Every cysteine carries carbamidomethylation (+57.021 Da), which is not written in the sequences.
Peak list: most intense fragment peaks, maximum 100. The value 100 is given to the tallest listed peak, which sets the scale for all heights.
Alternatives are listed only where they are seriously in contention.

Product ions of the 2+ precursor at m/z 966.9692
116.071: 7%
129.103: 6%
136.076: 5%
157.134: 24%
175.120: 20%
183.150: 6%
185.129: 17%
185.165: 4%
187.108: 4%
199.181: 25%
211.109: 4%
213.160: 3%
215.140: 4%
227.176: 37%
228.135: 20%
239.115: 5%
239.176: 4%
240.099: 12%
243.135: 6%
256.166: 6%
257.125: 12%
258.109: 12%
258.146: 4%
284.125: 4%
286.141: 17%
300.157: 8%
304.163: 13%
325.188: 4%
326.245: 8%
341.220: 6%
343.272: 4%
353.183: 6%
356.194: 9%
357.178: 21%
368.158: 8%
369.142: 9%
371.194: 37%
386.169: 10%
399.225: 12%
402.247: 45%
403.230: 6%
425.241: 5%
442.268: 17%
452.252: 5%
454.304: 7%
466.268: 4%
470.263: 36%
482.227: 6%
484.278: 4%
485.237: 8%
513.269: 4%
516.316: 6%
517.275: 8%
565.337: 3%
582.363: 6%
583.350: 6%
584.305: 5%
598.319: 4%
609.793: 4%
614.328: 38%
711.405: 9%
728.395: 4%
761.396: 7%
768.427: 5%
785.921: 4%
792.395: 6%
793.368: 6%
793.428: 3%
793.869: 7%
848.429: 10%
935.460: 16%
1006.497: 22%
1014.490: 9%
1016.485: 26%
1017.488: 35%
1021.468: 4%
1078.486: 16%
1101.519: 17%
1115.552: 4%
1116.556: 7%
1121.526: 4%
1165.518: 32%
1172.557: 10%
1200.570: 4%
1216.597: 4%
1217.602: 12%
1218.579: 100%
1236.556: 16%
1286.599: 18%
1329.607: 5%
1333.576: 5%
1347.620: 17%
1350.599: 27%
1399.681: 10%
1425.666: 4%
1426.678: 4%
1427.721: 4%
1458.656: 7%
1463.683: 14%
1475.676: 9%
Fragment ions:
371.194 → b4
470.263 → b5
1165.518 → y10
1350.599 → y12
157.134 → a2
175.120 → y1
1286.599 → y12-CH4SO
1101.519 → y10-CH4SO
442.268 → a5
286.141 → internal-ADV
185.129 → b2
1078.486 → y9
1236.556 → y11
1463.683 → y13
304.163 → y2
399.225 → internal-IADV
1399.681 → y13-CH4SO
1172.557 → y11-CH4SO
1014.490 → y9-CH4SO
300.157 → internal-IAD
792.395 → y6
583.350 → b6
403.230 → y3
256.166 → b3
353.183 → b4-H2O
516.316 → y4
768.427 → b8
452.252 → b5-H2O
1333.576 → y12-NH3
1021.468 → y8
728.395 → y6-CH4SO
565.337 → b6-H2O
Likeliest peptide: AIADVINASGNDM(ox)ELVER
Confidence: almost certain, 99%
Monoisotopic mass: 1931.9259 Da
Precursor mass error: -1.0 ppm
Explained intensity: 37%
Bonds covered: 14 of 17
Residues the ladder does not order: A1-I2, N11-D12, M13-E14

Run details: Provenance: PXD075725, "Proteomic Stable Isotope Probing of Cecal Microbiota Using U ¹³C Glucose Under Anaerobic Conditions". Sample conditions: organism: mouse cecal microbiota; treatment: 100% U-13C glucose labelling; medium: deoxygenated M9 medium with 0.3 g/L sodium thioglycolate; setting: anaerobic incubation. The digestion used trypsin. Instrument: Orbitrap Fusion Lumos, HCD.